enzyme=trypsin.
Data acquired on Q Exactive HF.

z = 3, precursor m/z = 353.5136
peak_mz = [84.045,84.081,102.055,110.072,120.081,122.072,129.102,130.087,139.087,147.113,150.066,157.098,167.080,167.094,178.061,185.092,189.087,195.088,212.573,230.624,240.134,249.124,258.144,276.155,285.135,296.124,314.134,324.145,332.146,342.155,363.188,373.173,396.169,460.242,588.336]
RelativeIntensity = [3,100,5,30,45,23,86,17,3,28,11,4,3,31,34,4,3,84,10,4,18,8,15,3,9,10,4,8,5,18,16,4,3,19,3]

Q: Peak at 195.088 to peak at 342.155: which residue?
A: The gap amounts to 147.067; the matching residue is phenylalanine (F) at residue mass 147.068.

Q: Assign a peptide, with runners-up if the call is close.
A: GHFEKPSEK (prob. 99%)

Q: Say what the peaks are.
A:
- 84.045: imm(E-H2O)
- 84.081: imm(K-NH3)
- 102.055: imm(E)
- 110.072: imm(H)
- 120.081: imm(F)
- 129.102: y1-H2O+
- 130.087: y1-NH3+
- 147.113: y1+
- 157.098: internal PS-CO
- 167.094: a2+
- 185.092: internal PS
- 195.088: b2+
- 230.624: y4++
- 258.144: y2-H2O+
- 276.155: y2+
- 285.135: internal HF
- 296.124: internal PSE-H2O
- 314.134: internal PSE
- 324.145: b3-H2O+
- 342.155: b3+
- 363.188: y3+
- 460.242: y4+
- 588.336: y5+

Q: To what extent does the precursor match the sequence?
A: Using the theoretical m/z of 353.5137, one obtains an error of -0.3 ppm.

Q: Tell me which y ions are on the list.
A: y1, y2, y3, y4 and y5.